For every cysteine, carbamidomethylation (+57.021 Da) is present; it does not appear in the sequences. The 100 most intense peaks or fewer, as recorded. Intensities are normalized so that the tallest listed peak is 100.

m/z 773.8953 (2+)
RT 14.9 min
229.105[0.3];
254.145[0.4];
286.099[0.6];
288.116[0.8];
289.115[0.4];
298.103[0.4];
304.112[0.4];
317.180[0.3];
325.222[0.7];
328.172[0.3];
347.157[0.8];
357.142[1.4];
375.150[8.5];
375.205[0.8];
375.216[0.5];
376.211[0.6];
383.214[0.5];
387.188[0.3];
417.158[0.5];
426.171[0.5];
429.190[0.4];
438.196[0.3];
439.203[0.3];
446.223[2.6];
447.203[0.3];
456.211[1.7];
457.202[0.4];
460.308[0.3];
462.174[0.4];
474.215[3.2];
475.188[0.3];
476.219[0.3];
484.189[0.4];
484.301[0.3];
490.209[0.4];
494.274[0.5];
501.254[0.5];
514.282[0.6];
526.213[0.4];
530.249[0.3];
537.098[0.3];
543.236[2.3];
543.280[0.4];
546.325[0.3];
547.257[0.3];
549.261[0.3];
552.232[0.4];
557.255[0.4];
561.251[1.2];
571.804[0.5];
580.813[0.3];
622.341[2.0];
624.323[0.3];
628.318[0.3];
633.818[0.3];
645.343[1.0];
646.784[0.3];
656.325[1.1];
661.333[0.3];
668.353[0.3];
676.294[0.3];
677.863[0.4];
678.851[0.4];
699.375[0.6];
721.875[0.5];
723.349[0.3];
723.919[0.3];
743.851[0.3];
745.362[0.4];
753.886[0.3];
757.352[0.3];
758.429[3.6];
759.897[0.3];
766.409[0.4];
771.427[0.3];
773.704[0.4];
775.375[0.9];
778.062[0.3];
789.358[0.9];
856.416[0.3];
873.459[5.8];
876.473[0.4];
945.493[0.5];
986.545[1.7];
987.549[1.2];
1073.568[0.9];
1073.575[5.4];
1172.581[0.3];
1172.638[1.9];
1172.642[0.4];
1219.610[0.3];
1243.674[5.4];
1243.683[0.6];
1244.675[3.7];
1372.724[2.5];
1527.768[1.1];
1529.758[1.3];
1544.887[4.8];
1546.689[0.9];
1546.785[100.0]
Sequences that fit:
1) SSEAVSIDLNRPMK, 0.99
Modifications: none; Error: -3.9 ppm; Intensity explained: 83%; Bond coverage: 9 of 13; Measured neutral mass: 1545.776 Da
Matched peaks: y3 (375.205), y5 (645.343), y6 (758.429), y7 (873.459), y8 (986.545), y9 (1073.575), y10 (1172.638), y11 (1243.674), y11(2+) (622.341), y12 (1372.724), b3 (304.112), b4 (375.150), b5 (474.215), b6 (561.251), b8 (789.358), b11 (1172.581), y4-NH3 (514.282), y5-NH3 (628.318), y7-NH3 (856.416), y12-H2O(2+) (677.863), y13-NH3(2+) (721.875), b3-H2O (286.099), b4-H2O (357.142), b5-H2O (456.211), b6-H2O (543.236), b7-H2O (656.325), a4 (347.157), a5 (446.223), precursor (1546.785), internal-SEA (288.116), internal-SEAV (387.188), y8 M+1 (987.549), y11 M+1 (1244.675)

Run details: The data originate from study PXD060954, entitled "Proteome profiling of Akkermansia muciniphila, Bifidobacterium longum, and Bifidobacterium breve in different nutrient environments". This one is from Akkermansia muciniphila ATCC BAA-835. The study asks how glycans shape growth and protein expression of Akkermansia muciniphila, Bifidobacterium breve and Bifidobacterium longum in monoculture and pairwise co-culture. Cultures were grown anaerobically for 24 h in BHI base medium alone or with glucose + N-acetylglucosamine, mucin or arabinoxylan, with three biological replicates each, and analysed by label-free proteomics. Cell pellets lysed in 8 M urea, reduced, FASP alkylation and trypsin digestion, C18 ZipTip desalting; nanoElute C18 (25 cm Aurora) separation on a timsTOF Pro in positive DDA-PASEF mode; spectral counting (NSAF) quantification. Conditions of this sample: strain: ATCC BAA-835; treatment: monoculture; medium: BHI base medium; material: cell pellet; time: 24 h. The proteins were cleaved with trypsin. Acquired on timsTOF Pro.